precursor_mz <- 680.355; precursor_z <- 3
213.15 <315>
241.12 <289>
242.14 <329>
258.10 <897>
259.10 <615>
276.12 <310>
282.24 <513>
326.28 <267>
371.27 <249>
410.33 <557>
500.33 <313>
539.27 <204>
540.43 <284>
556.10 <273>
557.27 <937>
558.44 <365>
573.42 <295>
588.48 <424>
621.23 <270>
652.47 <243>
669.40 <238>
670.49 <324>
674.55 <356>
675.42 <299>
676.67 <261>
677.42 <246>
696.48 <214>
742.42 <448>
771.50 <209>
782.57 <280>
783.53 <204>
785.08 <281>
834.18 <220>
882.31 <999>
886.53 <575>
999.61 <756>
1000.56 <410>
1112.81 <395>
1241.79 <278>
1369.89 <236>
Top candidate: TKDLDTPDLLEQLPALQE - very strong
Mods: none | Formula: C89H147N21O33 | Monoisotopic mass: 2038.0470 Da | Matched intensity: 50% | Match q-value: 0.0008 | Observed mass: 2038.043 Da
Matched peaks:
276.12 y2
371.27 y3-H2O
500.33 b9^2
539.27 y5-H2O
540.43 y5-NH3
557.27 y5 or b10^2
573.42 b5
621.23 b11^2
652.47 y6-H2O
670.49 y6
676.67 b12-H2O^2
771.50 b7
882.31 b16^2
886.53 b8
999.61 b9
1000.56 b9 13C
1112.81 b10
1241.79 b11
1369.89 b12

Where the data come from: The sample under study is from Arabidopsis thaliana. Conditions of this sample: genotype: DCS4 overexpression (Flag tag); treatment: immunoprecipitation bait DCS4 (Flag tag). The digestion used trypsin. Instrument: Orbitrap Fusion (fragmentation by HCD). The fragment scans are low resolution (about ±0.5 m/z).